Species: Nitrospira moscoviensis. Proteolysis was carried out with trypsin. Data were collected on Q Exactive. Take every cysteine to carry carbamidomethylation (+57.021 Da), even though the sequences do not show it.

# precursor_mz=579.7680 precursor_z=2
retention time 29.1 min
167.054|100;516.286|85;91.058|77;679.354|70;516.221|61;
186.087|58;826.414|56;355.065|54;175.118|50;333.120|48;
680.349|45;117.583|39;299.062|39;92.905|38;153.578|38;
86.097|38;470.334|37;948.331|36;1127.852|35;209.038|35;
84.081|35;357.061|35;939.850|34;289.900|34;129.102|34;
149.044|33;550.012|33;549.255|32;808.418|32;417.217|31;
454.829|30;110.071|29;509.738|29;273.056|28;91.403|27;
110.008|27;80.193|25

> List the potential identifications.
ANM[Oxidation]FYVNQR
Est. probability: 0.99
Also possible: none

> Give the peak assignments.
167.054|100 ?;516.286|85 y4;91.058|77 ?;679.354|70 y5;516.221|61 ?;
186.087|58 b2;826.414|56 y6;355.065|54 ?;175.118|50 y1;333.120|48 b3;
680.349|45 ?;117.583|39 ?;299.062|39 ?;92.905|38 ?;153.578|38 ?;
86.097|38 ?;470.334|37 ?;948.331|36 ?;1127.852|35 ?;209.038|35 ?;
84.081|35 ?;357.061|35 ?;939.850|34 ?;289.900|34 ?;129.102|34 ?;
149.044|33 ?;550.012|33 ?;549.255|32 ?;808.418|32 ?;417.217|31 y3;
454.829|30 ?;110.071|29 ?;509.738|29 ?;273.056|28 ?;91.403|27 ?;
110.008|27 ?;80.193|25 ?

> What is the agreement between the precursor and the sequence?
theoretical_mz=579.7717; error=-6.3 ppm.

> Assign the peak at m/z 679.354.
You are looking at y5 at m/z 679.354, which corresponds to the last 5 residues (YVNQR), charge 1+.

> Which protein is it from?
Small ribosomal subunit protein uS2 (rpsB, A0A0K2GB56), residues 87 to 95.